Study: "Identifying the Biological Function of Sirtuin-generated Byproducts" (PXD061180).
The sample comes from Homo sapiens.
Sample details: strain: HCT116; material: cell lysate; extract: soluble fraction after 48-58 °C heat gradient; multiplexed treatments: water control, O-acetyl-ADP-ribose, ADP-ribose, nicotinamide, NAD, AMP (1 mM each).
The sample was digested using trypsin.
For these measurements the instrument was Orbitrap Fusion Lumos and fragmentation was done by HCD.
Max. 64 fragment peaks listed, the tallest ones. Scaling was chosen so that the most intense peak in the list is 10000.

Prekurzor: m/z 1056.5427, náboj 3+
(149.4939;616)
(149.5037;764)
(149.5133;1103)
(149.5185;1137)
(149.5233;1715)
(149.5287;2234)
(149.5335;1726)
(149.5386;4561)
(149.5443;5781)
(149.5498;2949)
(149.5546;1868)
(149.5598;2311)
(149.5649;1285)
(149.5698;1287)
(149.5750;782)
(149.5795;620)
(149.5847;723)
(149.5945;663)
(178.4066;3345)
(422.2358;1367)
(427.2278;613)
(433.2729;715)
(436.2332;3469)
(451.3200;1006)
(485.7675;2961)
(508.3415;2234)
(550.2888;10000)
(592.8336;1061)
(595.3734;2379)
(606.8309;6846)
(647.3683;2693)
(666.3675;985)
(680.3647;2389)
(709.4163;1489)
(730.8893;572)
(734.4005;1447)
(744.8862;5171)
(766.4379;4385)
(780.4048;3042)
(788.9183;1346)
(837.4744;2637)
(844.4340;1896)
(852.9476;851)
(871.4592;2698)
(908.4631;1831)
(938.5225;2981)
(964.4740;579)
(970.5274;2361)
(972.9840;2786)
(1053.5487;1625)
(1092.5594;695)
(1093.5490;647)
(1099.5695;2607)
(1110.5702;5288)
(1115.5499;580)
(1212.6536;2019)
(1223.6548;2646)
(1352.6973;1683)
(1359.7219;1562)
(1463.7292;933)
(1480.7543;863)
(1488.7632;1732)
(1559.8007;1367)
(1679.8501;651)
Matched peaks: y1 +K(+304.21) 451.3200 | y2 +G 508.3415 | y3 +S 595.3734 | y4 +N 709.4163 | y5 +G 766.4379 | y6 +A 837.4744 | y7 +T 938.5225 | y8 +D 1053.5487 | y9 +G 1110.5702 | y10 +L 1223.6548 | y11 +E 1352.6973 | y12 +Q 1480.7543 | y14 +AQ 1679.8501 | b1 +(+304.21)-Q 433.2729 | b3 +VD 647.3683 | b4 +S 734.4005 | b5 +H 871.4592 | b5++ 436.2332 | b6 +V 970.5274 | b6++ 485.7675 | b7 +E 1099.5695 | b7++ 550.2888 | b8 +L 1212.6536 | b8++ 606.8309 | b9 +F 1359.7219 | b9++ 680.3647 | b10 +E 1488.7632 | b10++ 744.8862 | b11 +A 1559.8007 | b11++ 780.4048 | b12++ +Q 844.4340 | b13++ +Q 908.4631 | b14++ +E 972.9840 | b17++ +LGD 1115.5499 | y9-H2O 1092.5594 | y9-NH3 1093.5490 | y12-NH3 1463.7292 | b5-H2O++ 427.2278 | b14-NH3++ 964.4740
Interpretation: (+304.21)-QVDSHVELFEAQQELGDTAGNSGK(+304.21)
Confidence: 0.99
Not ruled out: none
Calculated mass: 3166.6028 Da | Explained intensity: 69% | Bonds covered: 22 of 23 | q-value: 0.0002 | Taxon: Homo sapiens